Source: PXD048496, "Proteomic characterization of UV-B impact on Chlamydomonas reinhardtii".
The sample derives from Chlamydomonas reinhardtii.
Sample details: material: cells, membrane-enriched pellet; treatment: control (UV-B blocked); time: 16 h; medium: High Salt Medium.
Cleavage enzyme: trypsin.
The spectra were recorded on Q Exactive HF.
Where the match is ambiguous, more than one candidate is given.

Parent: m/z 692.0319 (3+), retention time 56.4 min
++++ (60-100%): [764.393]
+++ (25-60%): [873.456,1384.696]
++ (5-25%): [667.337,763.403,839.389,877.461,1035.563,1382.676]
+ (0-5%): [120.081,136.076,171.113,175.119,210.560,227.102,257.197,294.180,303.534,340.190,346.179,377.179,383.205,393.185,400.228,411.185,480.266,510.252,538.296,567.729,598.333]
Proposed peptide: VAVPGVQTEGTSALPELYSR - 0.90
Formula: C91H148N24O31
Calculated monoisotopic mass: 2073.0742 Da
Mass error: -0.2 ppm
Bonds covered: 7 of 19
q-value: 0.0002
Observed mass: 2073.074 Da
Annotation: {"136.076": "Imm-Y", "171.113": "b2", "175.119": "y1", "227.102": "int(PE)", "538.296": "y4", "667.337": "y5", "764.393": "y6", "877.461": "y7", "1035.563": "y9"}